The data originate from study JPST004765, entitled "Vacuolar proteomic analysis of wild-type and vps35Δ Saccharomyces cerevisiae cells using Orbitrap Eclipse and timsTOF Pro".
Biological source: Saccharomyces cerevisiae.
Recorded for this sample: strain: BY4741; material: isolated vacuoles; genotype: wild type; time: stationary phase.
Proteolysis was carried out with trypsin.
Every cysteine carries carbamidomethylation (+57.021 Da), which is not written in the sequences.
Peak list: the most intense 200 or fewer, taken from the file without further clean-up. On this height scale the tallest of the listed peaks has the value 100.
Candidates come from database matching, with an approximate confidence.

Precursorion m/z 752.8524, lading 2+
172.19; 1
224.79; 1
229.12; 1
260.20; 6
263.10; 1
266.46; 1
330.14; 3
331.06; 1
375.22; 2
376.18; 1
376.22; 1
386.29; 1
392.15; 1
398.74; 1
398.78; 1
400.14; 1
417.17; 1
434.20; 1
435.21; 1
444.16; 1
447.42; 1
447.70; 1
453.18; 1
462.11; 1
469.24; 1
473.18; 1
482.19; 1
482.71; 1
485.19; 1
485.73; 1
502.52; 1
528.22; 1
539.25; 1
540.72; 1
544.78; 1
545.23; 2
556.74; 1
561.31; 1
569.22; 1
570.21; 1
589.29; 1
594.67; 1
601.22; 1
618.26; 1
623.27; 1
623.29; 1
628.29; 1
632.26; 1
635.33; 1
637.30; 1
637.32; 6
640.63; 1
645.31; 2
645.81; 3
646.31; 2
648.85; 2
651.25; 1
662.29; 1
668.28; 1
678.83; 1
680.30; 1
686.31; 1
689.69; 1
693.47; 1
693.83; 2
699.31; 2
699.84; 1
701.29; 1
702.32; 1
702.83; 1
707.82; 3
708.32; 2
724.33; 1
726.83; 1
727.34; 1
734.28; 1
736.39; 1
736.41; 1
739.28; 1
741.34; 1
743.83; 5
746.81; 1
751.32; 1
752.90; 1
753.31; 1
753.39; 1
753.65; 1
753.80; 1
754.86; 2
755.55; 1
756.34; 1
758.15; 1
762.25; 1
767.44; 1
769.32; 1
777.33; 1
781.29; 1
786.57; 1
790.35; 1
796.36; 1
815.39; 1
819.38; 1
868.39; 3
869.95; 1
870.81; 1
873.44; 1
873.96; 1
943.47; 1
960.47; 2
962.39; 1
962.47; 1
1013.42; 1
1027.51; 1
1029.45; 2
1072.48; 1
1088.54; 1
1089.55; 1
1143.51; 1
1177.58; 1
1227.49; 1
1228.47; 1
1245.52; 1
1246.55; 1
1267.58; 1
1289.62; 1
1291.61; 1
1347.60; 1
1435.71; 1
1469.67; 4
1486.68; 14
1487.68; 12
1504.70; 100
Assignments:
ion	m/z
p+	1504.70
y2+	260.20
y5+	637.32
y11++ 13C	645.81
b8+	868.39
b3+	330.14
y11++	645.31
y11++ 13C2	646.31
y3+	375.22
y8+	960.47
b5+	545.23
y6+	736.39
b11++	623.27
b6+	632.26
b10-H2O++	556.74
y12++	702.32
y9++	544.78
b4+	417.17
b11+	1245.52
y11+	1289.62
b11-NH3+	1228.47
y8-NH3+	943.47
b11-H2O+	1227.49
b7+	769.32
b4-NH3+	400.14
y9+	1088.54
y7+	873.44
What it could be:
1) TNNSQSHVFDDLK (confident, 99%)
Modifications: none
Molecular formula: C63H97N19O24
Monoisotopic mass: 1503.6954 Da
Precursor error: -3.4 ppm
Matched intensity: 59%
Backbone bonds with an ion: 10 of 12
Taxon: Saccharomyces cerevisiae
Neutral mass: 1503.690 Da
Order not fixed by the main ion series: F9-D10, L12-K13